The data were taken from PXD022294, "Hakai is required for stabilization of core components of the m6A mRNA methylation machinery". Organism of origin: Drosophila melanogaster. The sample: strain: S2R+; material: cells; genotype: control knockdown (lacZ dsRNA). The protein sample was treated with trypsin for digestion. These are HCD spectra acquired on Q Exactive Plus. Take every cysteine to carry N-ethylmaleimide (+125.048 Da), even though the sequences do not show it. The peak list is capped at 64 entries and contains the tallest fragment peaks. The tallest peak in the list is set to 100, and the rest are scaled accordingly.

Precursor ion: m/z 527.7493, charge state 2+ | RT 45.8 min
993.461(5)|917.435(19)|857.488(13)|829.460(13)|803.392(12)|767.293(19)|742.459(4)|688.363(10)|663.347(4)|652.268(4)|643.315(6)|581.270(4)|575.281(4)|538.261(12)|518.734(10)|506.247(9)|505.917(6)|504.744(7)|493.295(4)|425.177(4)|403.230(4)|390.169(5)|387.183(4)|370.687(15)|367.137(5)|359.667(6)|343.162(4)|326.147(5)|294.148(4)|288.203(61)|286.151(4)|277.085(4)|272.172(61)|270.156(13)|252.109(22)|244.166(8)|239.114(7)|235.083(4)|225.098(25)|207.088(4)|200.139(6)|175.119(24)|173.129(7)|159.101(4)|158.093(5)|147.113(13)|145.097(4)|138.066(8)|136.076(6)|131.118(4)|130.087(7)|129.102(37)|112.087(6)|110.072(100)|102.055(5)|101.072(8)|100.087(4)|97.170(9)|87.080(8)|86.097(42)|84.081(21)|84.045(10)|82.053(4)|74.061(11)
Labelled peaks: 175.119 [y1], 288.203 [y2], 403.230 [y3], 575.281 [y5], 688.363 [y6], 803.392 [y7], 917.435 [y8], 252.109 [b2], 367.137 [b3], 652.268 [b6], 767.293 [b7], 158.093 [y1-NH3], 235.083 [b2-NH3], 343.162 [internal-NDL], 86.097 [imm(L/I)], 110.072 [imm(H)], 112.087 [imm(R-NH3)]
Matches:
  HNDLGDDIR - very strong
Modifications: none | Formula: C42H67N15O17 | Precursor error: +0.1 ppm | Bond coverage: 7 of 8 | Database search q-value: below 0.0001 | Species: Drosophila melanogaster | Observed mass: 1053.484 Da | Order not shown by the fragments: G5-D6